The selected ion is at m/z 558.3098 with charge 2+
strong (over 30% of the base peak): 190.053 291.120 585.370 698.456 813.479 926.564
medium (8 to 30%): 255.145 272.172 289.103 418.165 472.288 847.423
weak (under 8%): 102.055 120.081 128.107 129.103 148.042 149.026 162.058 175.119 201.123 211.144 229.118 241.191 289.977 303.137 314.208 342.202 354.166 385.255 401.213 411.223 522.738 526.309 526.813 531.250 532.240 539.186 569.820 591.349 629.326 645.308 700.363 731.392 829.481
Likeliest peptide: [Acetyl]-M[Oxidation]IDILSLPR - 0.99
Molecular formula: C49H86N12O15S
Calculated mass: 1114.6056 Da
Precursor error: -0.5 ppm
Bonds covered: 8 of 8
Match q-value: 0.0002
Protein match: GH27858p (Dmel\CG3345, Q9VPM3)
Taxon: Drosophila melanogaster
Precursor neutral mass: 1114.605 Da
Order not shown by the fragments: none
Fragment matches: a1 = 162.06, y1 = 175.12, b1 = 190.05, LS internal = 201.12, LP internal = 211.14, ID internal = 229.12, y2-NH3 = 255.15, y2 = 272.17, b2 = 303.14, ILS internal = 314.21, IDI internal = 342.20, b3-CH4SO = 354.17, y3 = 385.26, b3 = 418.17, y4 = 472.29, p-CH4SO++ = 526.31, b4 = 531.25, y5 = 585.37, y6 = 698.46, y7 = 813.48, y8 = 926.56

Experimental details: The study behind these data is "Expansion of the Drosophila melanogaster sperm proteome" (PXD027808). Sample: Drosophila melanogaster. Conditions of this sample: strain: w1118; material: sperm from seminal vesicles; time: 7 days old; medium: cornmeal medium. Protease used: trypsin. The instrument was Q Exactive.